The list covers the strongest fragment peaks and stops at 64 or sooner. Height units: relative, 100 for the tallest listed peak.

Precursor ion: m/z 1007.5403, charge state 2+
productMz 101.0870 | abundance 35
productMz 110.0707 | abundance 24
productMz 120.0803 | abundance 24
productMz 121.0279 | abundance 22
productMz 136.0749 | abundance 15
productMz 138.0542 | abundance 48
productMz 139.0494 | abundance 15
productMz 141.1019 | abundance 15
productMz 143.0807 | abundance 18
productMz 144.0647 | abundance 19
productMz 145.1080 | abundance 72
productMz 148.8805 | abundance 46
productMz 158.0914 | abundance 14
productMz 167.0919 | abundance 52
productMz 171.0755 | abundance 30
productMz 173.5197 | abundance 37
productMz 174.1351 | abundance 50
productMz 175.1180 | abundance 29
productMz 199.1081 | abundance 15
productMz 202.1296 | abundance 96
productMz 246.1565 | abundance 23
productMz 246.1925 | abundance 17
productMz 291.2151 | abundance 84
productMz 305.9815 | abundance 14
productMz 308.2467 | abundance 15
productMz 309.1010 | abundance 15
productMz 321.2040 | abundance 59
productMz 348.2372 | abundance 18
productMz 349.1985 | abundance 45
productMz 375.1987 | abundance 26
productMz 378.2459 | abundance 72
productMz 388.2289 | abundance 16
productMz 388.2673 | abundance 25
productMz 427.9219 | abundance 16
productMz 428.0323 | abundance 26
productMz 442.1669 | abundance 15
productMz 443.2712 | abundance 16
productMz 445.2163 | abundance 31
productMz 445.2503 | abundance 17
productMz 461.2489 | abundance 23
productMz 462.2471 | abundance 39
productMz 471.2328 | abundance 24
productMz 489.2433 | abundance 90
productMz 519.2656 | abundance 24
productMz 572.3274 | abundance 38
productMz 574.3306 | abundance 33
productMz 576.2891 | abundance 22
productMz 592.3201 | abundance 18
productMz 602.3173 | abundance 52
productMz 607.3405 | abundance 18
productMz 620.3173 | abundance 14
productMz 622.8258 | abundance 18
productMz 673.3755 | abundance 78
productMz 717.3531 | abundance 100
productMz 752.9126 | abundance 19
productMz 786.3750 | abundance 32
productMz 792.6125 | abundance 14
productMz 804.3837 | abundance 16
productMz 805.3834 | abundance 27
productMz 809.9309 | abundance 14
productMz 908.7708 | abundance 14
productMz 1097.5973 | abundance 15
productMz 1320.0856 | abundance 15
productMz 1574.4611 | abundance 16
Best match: (itraq4)-ETNLDSLPLVDTH(cam)SK(itraq4) (90%)
Molecular formula: C81[13C]6H144N22[15N]2O30
Monoisotopic mass: 2013.0622 Da
Precursor error: +1.9 ppm
Share of listed intensity explained: 40%
Bond coverage: 10 of 14
From protein: Vimentin (VIM, P08670)
Precursor neutral mass: 2013.066 Da
Stretches of unproven order: E1-T2, P8-D11
Marked peaks:
- 291.2151: y1
- 378.2459: y2
- 572.3274: y3
- 673.3755: y4
- 1097.5973: y8
- 375.1987: b2
- 489.2433: b3
- 602.3173: b4
- 717.3531: b5
- 804.3837: b6
- 471.2328: b3-H2O
- 786.3750: b6-H2O
- 246.1565: a1
- 461.2489: a3
- 574.3306: a4
- 110.0707: H immonium
- 145.1080: tag ion

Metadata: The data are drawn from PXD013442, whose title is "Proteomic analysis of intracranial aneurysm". The sample comes from Homo sapiens. Sample details: material: brain vessel tissue; groups in itraq mix: control and three intracranial aneurysm subgroups (pooled). Digestion protease: trypsin. Instrument = LTQ Orbitrap; fragmentation = HCD.